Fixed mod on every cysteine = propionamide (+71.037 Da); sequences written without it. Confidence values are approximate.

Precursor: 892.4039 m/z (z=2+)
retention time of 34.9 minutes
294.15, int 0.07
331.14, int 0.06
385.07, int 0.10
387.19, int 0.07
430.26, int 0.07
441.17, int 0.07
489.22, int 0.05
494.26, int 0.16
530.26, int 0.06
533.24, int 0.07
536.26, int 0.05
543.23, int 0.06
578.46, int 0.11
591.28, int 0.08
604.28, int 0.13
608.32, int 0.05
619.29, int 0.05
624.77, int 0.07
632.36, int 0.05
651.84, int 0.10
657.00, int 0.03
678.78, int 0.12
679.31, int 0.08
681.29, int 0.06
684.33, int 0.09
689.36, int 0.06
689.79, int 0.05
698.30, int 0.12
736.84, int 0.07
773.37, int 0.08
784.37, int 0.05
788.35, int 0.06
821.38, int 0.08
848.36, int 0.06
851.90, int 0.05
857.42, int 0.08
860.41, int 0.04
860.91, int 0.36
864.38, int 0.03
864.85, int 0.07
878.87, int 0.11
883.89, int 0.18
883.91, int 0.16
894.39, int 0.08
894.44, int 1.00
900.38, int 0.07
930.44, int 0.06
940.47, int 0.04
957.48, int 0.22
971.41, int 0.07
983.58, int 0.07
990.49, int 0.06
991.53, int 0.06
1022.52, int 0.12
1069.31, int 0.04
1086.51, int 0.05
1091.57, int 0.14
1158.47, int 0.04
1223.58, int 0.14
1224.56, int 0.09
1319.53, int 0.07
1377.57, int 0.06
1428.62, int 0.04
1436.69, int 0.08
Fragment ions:
294.15 y2+ +M(ox)K
494.26 y4+ +SI
608.32 y5+ +N
957.48 y8+ +TTF
1086.51 y9+ +E
1223.58 y10+ +H
784.37 y13++ +CGI
698.30 b6+
1377.57 b12+
591.28 y5-NH3+
1022.52 y9-CH4SO+
543.23 b5-H2O+
1158.47 b10-H2O+
736.84 b13-H2O++
860.41 p-CH4SO++
883.89 p-NH3++
Call: ESCGIHETTFNSIM(ox)K - near certain
Formula: C74H118N20O27S2
Precursor mass error: +0.9 ppm
Share of listed intensity explained: 24%
Bonds covered: 8 of 14
Order not fixed by the main ion series: E1-S2, C3-I5, T8-F10, M14-K15

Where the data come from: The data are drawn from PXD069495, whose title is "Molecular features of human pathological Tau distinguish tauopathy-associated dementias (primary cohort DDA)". Species sampled: Homo sapiens. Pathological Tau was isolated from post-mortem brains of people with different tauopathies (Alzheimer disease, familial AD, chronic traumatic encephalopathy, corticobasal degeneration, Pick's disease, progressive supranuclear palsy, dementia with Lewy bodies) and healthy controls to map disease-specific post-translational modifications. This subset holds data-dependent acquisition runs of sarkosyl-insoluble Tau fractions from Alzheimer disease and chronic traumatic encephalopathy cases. Cortex homogenised, sarkosyl-insoluble fraction isolated by ultracentrifugation, FASP trypsin digestion with acrylamide alkylation, C18 desalting; nanoElute C18 90 min gradient on timsTOF Pro in DDA-PASEF mode. Proteolytic enzyme: trypsin. MS used: timsTOF Pro.